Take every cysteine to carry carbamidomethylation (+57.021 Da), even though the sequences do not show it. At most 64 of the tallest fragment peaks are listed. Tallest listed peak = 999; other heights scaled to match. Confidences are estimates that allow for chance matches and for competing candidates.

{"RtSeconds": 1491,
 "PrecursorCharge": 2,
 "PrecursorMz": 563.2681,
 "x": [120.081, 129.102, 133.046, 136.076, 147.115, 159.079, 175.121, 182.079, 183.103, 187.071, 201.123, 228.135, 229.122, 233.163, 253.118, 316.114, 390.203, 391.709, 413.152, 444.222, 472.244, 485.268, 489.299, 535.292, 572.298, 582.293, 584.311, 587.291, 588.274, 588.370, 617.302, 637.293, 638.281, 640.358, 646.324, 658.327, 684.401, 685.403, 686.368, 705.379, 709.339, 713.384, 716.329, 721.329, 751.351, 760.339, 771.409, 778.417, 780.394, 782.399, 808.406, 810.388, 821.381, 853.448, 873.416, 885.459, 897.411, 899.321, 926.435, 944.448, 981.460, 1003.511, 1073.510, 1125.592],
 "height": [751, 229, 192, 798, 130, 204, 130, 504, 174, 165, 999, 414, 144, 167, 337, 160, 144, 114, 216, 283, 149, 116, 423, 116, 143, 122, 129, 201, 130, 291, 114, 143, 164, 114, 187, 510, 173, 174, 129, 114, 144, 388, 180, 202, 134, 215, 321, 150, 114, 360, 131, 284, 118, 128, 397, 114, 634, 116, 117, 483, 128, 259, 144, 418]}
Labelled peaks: 182.079 [y1 +Y], 253.118 [y2 +A], 413.152 [y3 +C], 782.399 [y6 +KQL], 897.411 [y7 +D], 229.122 [b2 +DI], 472.244 [b4 +DK], 713.384 [b6 +QL], 873.416 [b7 +C], 944.448 [b8 +A], 582.293 [b5-H2O], 926.435 [b8-H2O], 201.123 [a2], 136.076 [immonium Y]
Call: DIDKQLCAY
Confidence: 99%
Formula: C48H76N12O17S; Theoretical neutral mass: 1124.5172 Da; Explained intensity: 36%; Cleavages seen: 6 of 8; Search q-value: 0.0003; Neutral mass: 1124.522 Da; Residues the ladder does not order: D1-I2, Q5-L6

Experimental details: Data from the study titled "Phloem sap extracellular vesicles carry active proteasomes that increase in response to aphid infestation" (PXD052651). The sample derives from Cucumis melo var. momordica. Recorded for this sample: material: phloem sap extracellular vesicles. Proteins were digested with trypsin. Which instrument? TripleTOF 5600.